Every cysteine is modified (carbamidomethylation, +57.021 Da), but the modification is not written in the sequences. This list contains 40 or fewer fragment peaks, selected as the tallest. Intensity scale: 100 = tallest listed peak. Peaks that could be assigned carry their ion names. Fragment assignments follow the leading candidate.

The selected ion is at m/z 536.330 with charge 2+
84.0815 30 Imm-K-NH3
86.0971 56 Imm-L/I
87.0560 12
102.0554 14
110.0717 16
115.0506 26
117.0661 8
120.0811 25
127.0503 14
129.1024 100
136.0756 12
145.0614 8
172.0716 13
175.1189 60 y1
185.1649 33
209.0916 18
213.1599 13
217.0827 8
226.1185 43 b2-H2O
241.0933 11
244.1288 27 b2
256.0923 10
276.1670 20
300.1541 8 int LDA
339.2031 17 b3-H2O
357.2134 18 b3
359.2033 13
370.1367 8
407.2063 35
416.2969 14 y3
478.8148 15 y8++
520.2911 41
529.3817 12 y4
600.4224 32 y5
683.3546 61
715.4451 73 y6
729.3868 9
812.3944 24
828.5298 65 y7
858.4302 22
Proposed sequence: DKLDAIIKR - 0.99
Molecular formula: C47H86N14O14 | Calculated monoisotopic mass: 1070.6448 Da | Cleavages seen: 7 of 8 | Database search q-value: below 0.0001 | Taxon: Myxococcus xanthus | Observed mass: 1070.645 Da

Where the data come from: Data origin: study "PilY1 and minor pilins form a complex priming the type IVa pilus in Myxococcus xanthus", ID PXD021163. The specimen is from Myxococcus xanthus DK 1622. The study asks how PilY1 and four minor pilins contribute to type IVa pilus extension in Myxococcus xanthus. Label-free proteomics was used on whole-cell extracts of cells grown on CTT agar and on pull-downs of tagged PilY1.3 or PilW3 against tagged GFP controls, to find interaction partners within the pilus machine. Experimental condition: strain: DK1622 derivative. Proteins were proteolysed with trypsin. The instrument was Q Exactive.